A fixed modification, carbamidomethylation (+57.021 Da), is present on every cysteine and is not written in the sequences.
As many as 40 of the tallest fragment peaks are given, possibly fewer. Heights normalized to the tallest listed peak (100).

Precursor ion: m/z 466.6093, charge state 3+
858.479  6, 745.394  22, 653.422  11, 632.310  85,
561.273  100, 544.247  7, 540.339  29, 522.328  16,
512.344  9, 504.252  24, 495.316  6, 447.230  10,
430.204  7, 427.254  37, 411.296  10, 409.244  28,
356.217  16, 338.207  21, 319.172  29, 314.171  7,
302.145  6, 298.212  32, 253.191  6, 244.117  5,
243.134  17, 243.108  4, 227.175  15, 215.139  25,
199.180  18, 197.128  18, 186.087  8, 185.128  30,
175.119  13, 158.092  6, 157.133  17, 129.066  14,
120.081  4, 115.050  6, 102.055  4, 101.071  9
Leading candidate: EIIALLLAGGQGSR
Chance of being right: 0.95
Other possibilities: EIIALILAGGQGSR (0.05)
These differ only by I and L, which have the same mass.
Modifications: none; Formula: C61H108N18O19; Monoisotopic mass: 1396.8038 Da; Explained intensity: 94%; Cleavages seen: 11 of 13; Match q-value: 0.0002; Order not fixed by the main ion series: E1-I2, G12-S13
Matched peaks under the best match: y6 = 561.273, y7 = 632.310, b4 = 427.254, int. IIA = 298.212, int. IA = 185.128, b5 = 540.339, y3 = 319.172, b4-18 = 409.244, a2 = 215.139, y5 = 504.252, y8 = 745.394, b3-18 = 338.207, int. II-28 = 199.180, int. IA-28 = 157.133, b2 = 243.134, b5-18 = 522.328, b3 = 356.217, int. II = 227.175, int. AG = 129.066, y1 = 175.119, b6 = 653.422, y4 = 447.230, int. IIAL = 411.296, imm Q = 101.071, a5 = 512.344, int. GQ = 186.087, y4-17 = 430.204, y6-17 = 544.247, int. GG = 115.050, y1-17 = 158.092, y3-17 = 302.145, y9 = 858.479, y5-17^2 = 244.117, int. GGQ = 243.108, a1 = 102.055

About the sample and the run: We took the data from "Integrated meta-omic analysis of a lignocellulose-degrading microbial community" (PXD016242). For digestion, trypsin was used. The peptide ions were fragmented by HCD; the mass spectrometer was Q Exactive.